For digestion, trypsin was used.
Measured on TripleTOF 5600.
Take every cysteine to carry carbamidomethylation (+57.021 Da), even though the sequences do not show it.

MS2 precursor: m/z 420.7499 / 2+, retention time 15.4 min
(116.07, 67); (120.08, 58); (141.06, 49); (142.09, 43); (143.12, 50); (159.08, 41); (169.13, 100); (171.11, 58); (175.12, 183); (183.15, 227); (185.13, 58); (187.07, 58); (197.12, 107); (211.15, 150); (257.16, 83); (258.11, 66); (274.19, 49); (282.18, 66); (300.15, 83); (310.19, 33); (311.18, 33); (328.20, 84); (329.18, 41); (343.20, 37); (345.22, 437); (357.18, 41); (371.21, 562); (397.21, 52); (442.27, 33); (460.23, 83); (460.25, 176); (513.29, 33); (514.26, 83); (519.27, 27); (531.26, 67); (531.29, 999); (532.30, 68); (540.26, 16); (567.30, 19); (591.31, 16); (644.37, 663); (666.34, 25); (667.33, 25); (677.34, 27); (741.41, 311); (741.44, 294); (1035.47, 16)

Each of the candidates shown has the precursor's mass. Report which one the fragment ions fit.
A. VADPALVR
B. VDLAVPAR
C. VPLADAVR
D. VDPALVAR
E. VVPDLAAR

(C)
Matched b and y ions per candidate: 6 for A, 4 for B, 9 for C, 4 for D and 3 for E.

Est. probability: 0.99
Fragment assignments:
- 531.29: y5
- 644.37: y6
- 371.21: y7²⁺
- 345.22: y3
- 183.15: int PL-CO
- 175.12: y1
- 460.25: y4
- 211.15: int PL
- 197.12: b2
- 169.13: a2
- 328.20: y3-NH3
- 257.16: y2-NH3
- 300.15: int LAD
- 514.26: y5-NH3
- 171.11: int AV
- 187.07: int AD
- 143.12: int AV-CO
- 274.19: y2
- 159.08: int AD-CO
- 357.18: int ADAV
- 567.30: b6